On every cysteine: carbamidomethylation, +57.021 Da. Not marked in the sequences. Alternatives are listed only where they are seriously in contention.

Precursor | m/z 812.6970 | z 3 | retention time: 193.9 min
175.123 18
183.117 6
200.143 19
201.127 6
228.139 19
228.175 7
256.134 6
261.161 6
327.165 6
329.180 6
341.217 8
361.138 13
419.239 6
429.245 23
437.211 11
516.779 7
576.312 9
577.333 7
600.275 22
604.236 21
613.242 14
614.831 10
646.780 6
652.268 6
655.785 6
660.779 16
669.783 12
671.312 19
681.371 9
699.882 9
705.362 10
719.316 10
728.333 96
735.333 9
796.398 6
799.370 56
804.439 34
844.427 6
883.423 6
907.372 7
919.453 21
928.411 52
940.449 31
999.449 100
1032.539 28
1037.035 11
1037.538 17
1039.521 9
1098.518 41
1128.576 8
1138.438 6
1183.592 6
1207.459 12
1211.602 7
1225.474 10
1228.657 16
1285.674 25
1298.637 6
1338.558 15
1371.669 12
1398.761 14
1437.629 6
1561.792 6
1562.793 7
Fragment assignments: 437.211 [y3 +FDR], 600.275 [y4 +Y], 671.312 [y5 +A], 728.333 [y6 +G], 799.370 [y7 +A], 928.411 [y8 +E], 999.449 [y9 +A], 1098.518 [y10 +V], 1211.602 [y11 +L], 1225.474 [b11], 613.242 [b11++], 1338.558 [b12 +L], 669.783 [b12++], 1437.629 [b13 +V], 719.316 [b13++], 1207.459 [b11-H2O], 604.236 [b11-H2O++], 660.779 [b12-H2O++]
Putative IDs:
#1 KM[Dioxidation]ETTQGDCAALVAEAGAYFDR: speculative, 35%
Measured neutral mass: 2435.069 Da

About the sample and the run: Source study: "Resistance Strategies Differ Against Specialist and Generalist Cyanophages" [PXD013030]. Experimental condition: organism: Synechococcus; treatment: cyanophage infection. The enzyme used for digestion was trypsin. The measurements used Q Exactive as the mass spectrometer and HCD for fragmentation.